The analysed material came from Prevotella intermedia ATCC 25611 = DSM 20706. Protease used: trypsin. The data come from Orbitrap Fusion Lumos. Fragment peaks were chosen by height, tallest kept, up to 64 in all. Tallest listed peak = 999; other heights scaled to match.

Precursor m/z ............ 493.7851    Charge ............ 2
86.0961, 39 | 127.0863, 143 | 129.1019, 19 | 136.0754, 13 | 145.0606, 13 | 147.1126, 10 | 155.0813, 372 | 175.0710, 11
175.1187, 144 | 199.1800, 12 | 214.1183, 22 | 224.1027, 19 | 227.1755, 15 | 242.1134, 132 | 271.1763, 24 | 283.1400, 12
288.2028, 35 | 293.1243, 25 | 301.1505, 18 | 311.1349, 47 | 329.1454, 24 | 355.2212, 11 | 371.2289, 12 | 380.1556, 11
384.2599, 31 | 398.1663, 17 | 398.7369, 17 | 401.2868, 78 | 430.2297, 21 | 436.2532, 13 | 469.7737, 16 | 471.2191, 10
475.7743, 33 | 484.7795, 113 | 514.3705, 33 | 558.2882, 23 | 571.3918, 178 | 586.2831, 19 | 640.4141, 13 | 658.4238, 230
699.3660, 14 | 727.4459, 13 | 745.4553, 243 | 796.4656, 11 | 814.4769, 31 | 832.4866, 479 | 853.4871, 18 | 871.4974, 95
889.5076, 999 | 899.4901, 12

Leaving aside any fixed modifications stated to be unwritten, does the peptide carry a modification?
No reportable modification.

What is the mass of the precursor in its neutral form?
985.556 Da, i.e. (m/z − 1.00728) × 2.

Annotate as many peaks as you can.
y1 +R: 175.1187
y2 +I: 288.2028
y3 +L: 401.2868
y4 +I: 514.3705
y5 +G: 571.3918
y6 +S: 658.4238
y7 +S: 745.4553
y8 +S: 832.4866
y9 +G: 889.5076
b2 +PG: 155.0813
b3 +S: 242.1134
b4 +S: 329.1454
b7 +SGI: 586.2831
b8 +L: 699.3660
y2-NH3: 271.1763
y3-NH3: 384.2599
y6-H2O: 640.4141
y7-H2O: 727.4459
y8-H2O: 814.4769
y9-H2O: 871.4974
y9-H2O^2+: 436.2532
b3-H2O: 224.1027
b4-H2O: 311.1349
b5-H2O: 398.1663
a2: 127.0863
a3: 214.1183
a4: 301.1505
a7: 558.2882
p-H2O^2+: 484.7795
GS internal: 145.0606
SS internal: 175.0710
IL-CO internal: 199.1800
IL internal: 227.1755
SGIL internal: 371.2289
Imm-L/I: 86.0961

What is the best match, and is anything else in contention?
* PGSSSGILIR (0.99)

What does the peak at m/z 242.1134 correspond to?
m/z 242.1134 corresponds to b3, i.e. the first 3 residues (PGS), charge 1+.

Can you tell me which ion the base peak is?
The peak at m/z 889.5076 is y9: the last 9 residues (GSSSGILIR), charge 1+.

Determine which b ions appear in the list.
b2, b3, b4, b7 and b8.

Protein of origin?
SusC/RagA family protein (CTM46_02920, A0A2D3LIW4), residues 155 to 164; it is shared, with other genes numbering 8.